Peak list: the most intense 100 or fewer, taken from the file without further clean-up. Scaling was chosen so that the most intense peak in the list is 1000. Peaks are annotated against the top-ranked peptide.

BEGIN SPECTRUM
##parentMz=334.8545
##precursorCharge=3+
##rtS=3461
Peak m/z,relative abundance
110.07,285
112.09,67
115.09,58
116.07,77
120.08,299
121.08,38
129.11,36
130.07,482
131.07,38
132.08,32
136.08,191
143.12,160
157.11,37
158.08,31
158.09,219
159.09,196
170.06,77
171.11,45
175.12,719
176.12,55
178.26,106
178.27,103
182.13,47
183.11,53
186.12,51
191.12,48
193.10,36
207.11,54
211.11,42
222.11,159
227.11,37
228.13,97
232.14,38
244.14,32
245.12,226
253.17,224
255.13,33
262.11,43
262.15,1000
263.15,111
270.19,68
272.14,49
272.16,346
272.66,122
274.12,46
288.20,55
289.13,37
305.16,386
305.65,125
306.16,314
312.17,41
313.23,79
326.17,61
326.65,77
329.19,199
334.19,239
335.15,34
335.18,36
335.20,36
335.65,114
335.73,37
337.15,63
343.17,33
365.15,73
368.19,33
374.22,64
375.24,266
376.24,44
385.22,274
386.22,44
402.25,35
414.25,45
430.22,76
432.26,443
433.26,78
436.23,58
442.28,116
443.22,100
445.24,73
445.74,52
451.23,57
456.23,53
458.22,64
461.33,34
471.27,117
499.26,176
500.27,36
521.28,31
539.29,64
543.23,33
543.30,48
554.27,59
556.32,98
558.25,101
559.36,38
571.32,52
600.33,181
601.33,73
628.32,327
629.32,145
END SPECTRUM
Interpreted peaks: 175.12 y1, 262.15 y2, 375.24 y3, 432.26 y4, 445.24 y7(2+), 270.19 b2, 385.22 b3, 628.32 b5, 157.11 y1-H2O, 158.09 y1-NH3, 244.14 y2-H2O, 245.12 y2-NH3, 414.25 y4-H2O, 600.33 y5-H2O, 436.23 y7-H2O(2+), 253.17 b2-NH3, 368.19 b3-NH3, 554.27 b4-NH3, 143.12 internal GI-CO, 171.11 internal GI, 272.14 internal RD, 458.22 internal RDW, 112.09 immonium R-NH3, 159.09 immonium W, 176.12 y1 iso1, 263.15 y2 iso1, 376.24 y3 iso1, 386.22 b3 iso1, 433.26 y4 iso1, 445.74 y7(2+) iso1, 601.33 y5-H2O iso1, 629.32 b5 iso1
Call: LRDWGISR (99%)
Chemical formula: C44H71N15O12; Calculated mass: 1001.5407 Da; Precursor error: +1.0 ppm; Backbone bonds with an ion: 7 of 7; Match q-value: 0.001; From protein: Leucine--tRNA ligase (leuS, Q2K2S7); Protein positions: 431-438; Observed mass: 1001.542 Da; Stretches of unproven order: none

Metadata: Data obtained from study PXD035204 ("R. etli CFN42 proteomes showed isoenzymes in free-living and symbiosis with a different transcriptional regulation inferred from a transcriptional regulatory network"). This one is from Rhizobium etli CFN 42. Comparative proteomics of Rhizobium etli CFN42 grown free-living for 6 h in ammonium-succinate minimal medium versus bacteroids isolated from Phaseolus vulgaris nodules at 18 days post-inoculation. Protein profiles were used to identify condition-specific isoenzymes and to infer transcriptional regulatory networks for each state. Sample details: strain: CFN42; material: free-living cells; setting: free-living culture; time: 6 h growth; medium: minimal medium with ammonium chloride and succinate. Proteins were subjected to digestion with trypsin. Tandem mass spectra were obtained on LTQ by means of HCD fragmentation.